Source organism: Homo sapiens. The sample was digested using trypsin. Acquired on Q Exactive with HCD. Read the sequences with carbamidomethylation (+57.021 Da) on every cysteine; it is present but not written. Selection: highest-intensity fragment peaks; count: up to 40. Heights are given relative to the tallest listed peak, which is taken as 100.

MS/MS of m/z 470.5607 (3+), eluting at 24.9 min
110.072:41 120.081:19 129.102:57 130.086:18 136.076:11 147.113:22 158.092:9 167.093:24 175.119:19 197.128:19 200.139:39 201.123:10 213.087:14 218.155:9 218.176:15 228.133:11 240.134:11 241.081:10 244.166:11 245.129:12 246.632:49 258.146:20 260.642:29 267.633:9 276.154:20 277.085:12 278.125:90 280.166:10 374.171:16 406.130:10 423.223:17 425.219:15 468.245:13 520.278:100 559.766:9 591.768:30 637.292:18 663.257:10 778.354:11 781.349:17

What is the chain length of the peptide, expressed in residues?
Residue count: 11.

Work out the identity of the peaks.
  147.11 y1 +K
  276.15 y2 +E
  423.22 y3 +F
  520.28 y4 +P
  260.64 y4++
  778.35 y6 +EE
  591.77 y9++ +KEM(ox)
  228.13 b2 +NL
  129.10 y1-H2O
  130.09 y1-NH3
  258.15 y2-H2O
  468.25 b4-NH3
  200.14 a2
  374.17 EPF internal
  406.13 EM(ox)E internal
  120.08 imm(F)

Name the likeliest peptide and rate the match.
NLKEM(ox)EEPFEK
Reliability: firm, 99%

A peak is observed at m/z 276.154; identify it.
mz=276.154; ion=y2; description=the last 2 residues (EK), charge 1+